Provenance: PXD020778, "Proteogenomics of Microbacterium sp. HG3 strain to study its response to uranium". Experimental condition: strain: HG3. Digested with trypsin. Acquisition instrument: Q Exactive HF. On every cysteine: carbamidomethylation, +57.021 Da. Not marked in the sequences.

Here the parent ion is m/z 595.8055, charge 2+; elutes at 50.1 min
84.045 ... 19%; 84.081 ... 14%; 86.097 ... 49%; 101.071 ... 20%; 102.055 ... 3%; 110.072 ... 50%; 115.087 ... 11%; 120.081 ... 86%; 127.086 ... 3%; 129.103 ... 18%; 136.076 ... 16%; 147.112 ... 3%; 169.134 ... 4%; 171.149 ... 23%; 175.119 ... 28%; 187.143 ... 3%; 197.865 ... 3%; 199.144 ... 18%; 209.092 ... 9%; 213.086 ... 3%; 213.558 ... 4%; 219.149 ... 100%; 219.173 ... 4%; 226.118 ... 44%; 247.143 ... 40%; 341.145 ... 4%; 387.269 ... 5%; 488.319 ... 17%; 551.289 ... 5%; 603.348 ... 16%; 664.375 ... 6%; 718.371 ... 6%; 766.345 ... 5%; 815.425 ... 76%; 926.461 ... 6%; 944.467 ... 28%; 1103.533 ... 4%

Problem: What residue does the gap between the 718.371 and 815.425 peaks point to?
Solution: The observed gap, 97.054, agrees with the residue mass of proline (P), 97.053.

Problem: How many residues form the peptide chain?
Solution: 10 residues in total.

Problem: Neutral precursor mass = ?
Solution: Neutral mass: 1189.596 Da; formula: (m/z − 1.00728) × 2.

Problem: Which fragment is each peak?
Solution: y1 +R at 175.119; y3 +LV at 387.269; y4 +T at 488.319; y5 +D at 603.348; y6 +D at 718.371; y7 +P at 815.425; y8 +E at 944.467; b2 +FV at 247.143; y8-H2O at 926.461; a2 at 219.149; internal PD at 213.086; E-H2O immonium at 84.045; L/I immonium at 86.097; E immonium at 102.055; F immonium at 120.081

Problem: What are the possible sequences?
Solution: FVEPDDTLVR
Chance of being right: 0.99